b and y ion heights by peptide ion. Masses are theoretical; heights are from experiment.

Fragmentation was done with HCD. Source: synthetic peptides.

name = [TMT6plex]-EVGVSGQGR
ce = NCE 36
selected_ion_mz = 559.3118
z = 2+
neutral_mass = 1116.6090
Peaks
175.119 / 100 [y1]
232.140 / 10 [y2]
359.213 / 50 [b1]
458.281 / 21 [b2]
504.252 / 11 [y5]
515.303 / 37 [b3]
603.321 / 8 [y6]
614.371 / 43 [b4]
660.342 / 45 [y7]
701.403 / 35 [b5]
758.425 / 33 [b6]
759.411 / 70 [y8]
886.483 / 29 [b7]
943.505 / 64 [b8]
//

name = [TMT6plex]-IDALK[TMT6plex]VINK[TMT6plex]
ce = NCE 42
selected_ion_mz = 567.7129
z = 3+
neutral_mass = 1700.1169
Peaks
302.205 / 4 [y3(2+)]
343.254 / 33 [b1]
376.276 / 92 [y1]
458.281 / 100 [b2]
490.319 / 71 [y2]
500.334 / 62 [b5(2+)]
529.318 / 38 [b3]
530.368 / 13 [y5(2+)]
549.868 / 42 [b6(2+)]
586.910 / 17 [y6(2+)]
603.403 / 59 [y3]
606.410 / 14 [b7(2+)]
622.429 / 60 [y7(2+)]
642.402 / 37 [b4]
663.431 / 15 [b8(2+)]
679.942 / 34 [y8(2+)]
702.471 / 41 [y4]
999.660 / 7 [b5]
1059.729 / 4 [y5]
1098.729 / 4 [b6]
//

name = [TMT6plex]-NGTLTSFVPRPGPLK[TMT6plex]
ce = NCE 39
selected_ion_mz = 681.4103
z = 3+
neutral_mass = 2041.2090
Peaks
293.710 / 9 [y3(2+)]
322.221 / 2 [y4(2+)]
344.213 / 31 [b1]
370.747 / 26 [y5(2+)]
376.276 / 33 [y1]
401.235 / 15 [b2]
448.798 / 1 [y6(2+)]
489.360 / 3 [y2]
497.324 / 26 [y7(2+)]
502.282 / 22 [b3]
546.858 / 10 [y8(2+)]
586.413 / 16 [y3]
615.366 / 22 [b4]
620.392 / 8 [y9(2+)]
643.434 / 19 [y4]
651.872 / 37 [b10(2+)]
663.908 / 12 [y10(2+)]
714.432 / 19 [y11(2+)]
716.414 / 16 [b5]
728.909 / 4 [b12(2+)]
740.487 / 100 [y5]
770.974 / 17 [y12(2+)]
803.446 / 29 [b6]
821.498 / 9 [y13(2+)]
833.978 / 4 [b14(2+)]
850.009 / 26 [y14(2+)]
950.514 / 31 [b7]
993.641 / 20 [y7]
1049.583 / 24 [b8]
1092.709 / 3 [y8]
1146.636 / 2 [b9]
1239.777 / 2 [y9]
1326.810 / 7 [y10]
1427.857 / 5 [y11]
1540.941 / 2 [y12]
//

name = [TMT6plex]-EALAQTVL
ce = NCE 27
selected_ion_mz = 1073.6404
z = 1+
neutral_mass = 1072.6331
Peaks
359.213 / 28 [b1]
430.250 / 41 [b2]
460.277 / 2 [y4]
543.334 / 84 [b3]
614.371 / 90 [b4]
715.435 / 1 [y7]
742.430 / 100 [b5]
843.477 / 97 [b6]
942.546 / 95 [b7]
//

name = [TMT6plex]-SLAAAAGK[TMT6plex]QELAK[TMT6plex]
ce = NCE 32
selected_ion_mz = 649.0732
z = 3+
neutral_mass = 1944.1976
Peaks
317.202 / 44 [b1]
376.276 / 51 [y1]
430.286 / 38 [b2]
447.313 / 39 [y2]
501.323 / 41 [b3]
560.397 / 29 [y3]
564.861 / 39 [b8(2+)]
572.361 / 22 [b4]
587.882 / 13 [y6(2+)]
616.392 / 32 [y7(2+)]
628.890 / 38 [b9(2+)]
643.398 / 100 [b5]
651.911 / 50 [y8(2+)]
687.429 / 55 [y9(2+)]
689.440 / 17 [y4]
693.411 / 68 [b10(2+)]
714.435 / 14 [b6]
722.948 / 59 [y10(2+)]
749.953 / 43 [b11(2+)]
758.467 / 69 [y11(2+)]
771.456 / 17 [b7]
785.472 / 43 [b12(2+)]
815.009 / 39 [y12(2+)]
817.498 / 21 [y5]
//

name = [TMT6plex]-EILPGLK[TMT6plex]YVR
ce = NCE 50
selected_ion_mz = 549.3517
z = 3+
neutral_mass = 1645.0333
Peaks
175.119 / 44 [y1]
274.187 / 5 [y2]
359.213 / 100 [b1]
437.251 / 6 [y3]
472.297 / 62 [b2]
531.337 / 6 [y7(2+)]
585.381 / 38 [b3]
605.402 / 4 [b7(2+)]
682.434 / 2 [b4]
739.455 / 11 [b5]
794.509 / 1 [y4]
852.539 / 4 [b6]
964.614 / 3 [y6]
1061.667 / 15 [y7]
1174.751 / 2 [y8]
//

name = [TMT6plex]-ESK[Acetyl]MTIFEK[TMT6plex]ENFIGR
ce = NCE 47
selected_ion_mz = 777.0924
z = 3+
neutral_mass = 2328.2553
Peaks
175.119 / 78 [y1]
232.140 / 31 [y2]
308.679 / 4 [b3(2+)]
345.224 / 21 [y3]
359.213 / 82 [b1]
424.723 / 11 [b5(2+)]
446.245 / 42 [b2]
481.265 / 2 [b6(2+)]
492.293 / 18 [y4]
546.822 / 5 [y7(2+)]
606.336 / 34 [y5]
616.350 / 100 [b3]
684.877 / 2 [y9(2+)]
735.378 / 11 [y6]
747.391 / 48 [b4]
848.439 / 40 [b5]
919.492 / 5 [b11(2+)]
961.523 / 12 [b6]
1092.636 / 7 [y7]
1108.591 / 8 [b7]
1221.679 / 3 [y8]
1237.634 / 5 [b8]
1368.747 / 6 [y9]
1582.879 / 3 [y11]
//

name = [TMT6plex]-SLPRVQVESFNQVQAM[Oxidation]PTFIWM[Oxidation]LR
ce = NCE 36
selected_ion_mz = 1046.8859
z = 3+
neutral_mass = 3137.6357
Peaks
175.119 / 10 [y1]
288.203 / 4 [y2]
317.202 / 7 [b1]
342.224 / 2 [b4(2+)]
430.286 / 9 [b2]
435.238 / 2 [y3]
455.787 / 2 [b6(2+)]
505.321 / 2 [b7(2+)]
540.289 / 6 [y8(2+)]
569.843 / 13 [b8(2+)]
613.359 / 10 [b9(2+)]
621.318 / 7 [y4]
683.440 / 2 [b4]
686.893 / 9 [b10(2+)]
734.402 / 4 [y5]
743.914 / 41 [b11(2+)]
782.509 / 1 [b5]
807.944 / 100 [b12(2+)]
857.478 / 43 [b13(2+)]
881.470 / 7 [y6]
910.567 / 3 [b6]
921.507 / 46 [b14(2+)]
957.026 / 23 [b15(2+)]
982.518 / 4 [y7]
1009.636 / 2 [b7]
1030.543 / 6 [b16(2+)]
1079.571 / 27 [y8]
1138.678 / 8 [b8]
1225.710 / 5 [b9]
1372.779 / 5 [b10]
1425.702 / 3 [y11]
1486.822 / 10 [b11]
1614.880 / 5 [b12]
1713.948 / 4 [b13]
1842.007 / 1 [b14]
//